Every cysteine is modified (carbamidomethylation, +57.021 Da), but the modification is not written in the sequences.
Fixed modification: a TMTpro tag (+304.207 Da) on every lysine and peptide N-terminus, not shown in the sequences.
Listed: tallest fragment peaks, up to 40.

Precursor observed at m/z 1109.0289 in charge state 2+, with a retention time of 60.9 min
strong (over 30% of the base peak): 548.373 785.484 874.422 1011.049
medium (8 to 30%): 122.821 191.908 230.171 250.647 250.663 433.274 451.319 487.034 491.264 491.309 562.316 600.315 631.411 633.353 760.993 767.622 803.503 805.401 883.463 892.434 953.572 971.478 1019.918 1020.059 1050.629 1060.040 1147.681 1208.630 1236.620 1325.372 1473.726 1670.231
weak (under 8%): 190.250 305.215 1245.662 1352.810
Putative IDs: {"QEAGDS(ph)PPPAPGT(ph)PK": "near certain, 99%"}
PTMs: phosphorylation on S6 and phosphorylation on T13; Calculated mass: 2216.0413 Da; Precursor mass error: +0.9 ppm; Matched intensity: 63%; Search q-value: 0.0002; Observed mass: 2216.043 Da; Order not fixed by the main ion series: G4-D5, P7-A10, P11-T13
Ion assignments: 451.319 (y1), 548.373 (y2), 883.463 (y5), 1245.662 (y9), 433.274 (b1), 562.316 (b2), 633.353 (b3), 805.401 (b5), 631.411 (y3-H3PO4), 785.484 (y5-H3PO4), 953.572 (y7-H3PO4), 1050.629 (y8-H3PO4), 1147.681 (y9-H3PO4), 874.422 (b6-H3PO4), 971.478 (b7-H3PO4), 1236.620 (b10-H3PO4), 1060.040 (precursor-H3PO4^2), 305.215 (intact tag)

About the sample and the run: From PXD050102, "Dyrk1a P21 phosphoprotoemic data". The sample derives from Mus musculus. Recorded for this sample: material: whole brain; time: postnatal day 21; extract: phosphopeptide immunoaffinity enrichment. Digested with trypsin. Instrument used: Orbitrap Fusion. Fragmentation used: HCD.